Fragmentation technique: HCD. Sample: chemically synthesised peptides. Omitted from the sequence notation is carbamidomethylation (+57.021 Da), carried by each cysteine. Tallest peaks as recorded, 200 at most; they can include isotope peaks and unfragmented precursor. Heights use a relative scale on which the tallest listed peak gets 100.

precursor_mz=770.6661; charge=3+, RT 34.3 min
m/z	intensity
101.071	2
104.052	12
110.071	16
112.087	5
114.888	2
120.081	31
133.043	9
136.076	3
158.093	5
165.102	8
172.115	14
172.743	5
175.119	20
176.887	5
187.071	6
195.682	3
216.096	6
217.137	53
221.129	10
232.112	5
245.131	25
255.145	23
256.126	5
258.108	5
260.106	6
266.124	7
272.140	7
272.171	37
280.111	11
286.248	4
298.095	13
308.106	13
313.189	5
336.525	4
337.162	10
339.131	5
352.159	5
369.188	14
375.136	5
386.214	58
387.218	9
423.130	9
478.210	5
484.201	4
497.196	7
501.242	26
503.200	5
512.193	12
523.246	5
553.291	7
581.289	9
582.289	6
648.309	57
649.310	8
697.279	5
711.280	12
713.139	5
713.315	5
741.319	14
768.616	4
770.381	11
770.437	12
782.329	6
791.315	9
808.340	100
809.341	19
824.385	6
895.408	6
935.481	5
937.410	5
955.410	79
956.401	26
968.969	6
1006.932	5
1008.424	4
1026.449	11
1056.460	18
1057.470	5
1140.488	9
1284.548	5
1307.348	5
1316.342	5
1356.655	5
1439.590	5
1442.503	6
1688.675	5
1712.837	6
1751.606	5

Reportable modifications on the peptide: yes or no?
Negative.

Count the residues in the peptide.
The peptide is 19 residues long.

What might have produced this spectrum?
MLAQHCVDANNTFCFDNPR
Reliability: 99%

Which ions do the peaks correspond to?
101.071  Q immonium
104.052  M immonium
110.071  H immonium
112.087  R-NH3 immonium
120.081  F immonium
133.043  C(cam) immonium
158.093  y1-NH3
175.119  y1
187.071  int DA
216.096  int NT
217.137  a2
232.112  int CV-CO
245.131  b2
255.145  y2-NH3
260.106  int CV
266.124  int QH
272.171  y2
280.111  int FC-CO
298.095  int HC
308.106  int FC
313.189  int LAQ
337.162  int AQH
369.188  y3-NH3
375.136  int CVD
386.214  y3
387.218  y3 13C
423.130  int CFD
478.210  b8²⁺
497.196  int AQHC
501.242  y4
512.193  int HCVD
553.291  a5
581.289  b5
582.289  b5 13C
648.309  y5
649.310  y5 13C
741.319  b6
791.315  y6-NH3
808.340  y6
809.341  y6 13C
937.410  b8-H2O
955.410  b8
1008.424  b9-H2O
1026.449  b9
1056.460  y8
1057.470  y8 13C
1140.488  b10
1284.548  y10

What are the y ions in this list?
y1, y2, y3, y4, y5, y6, y8 and y10.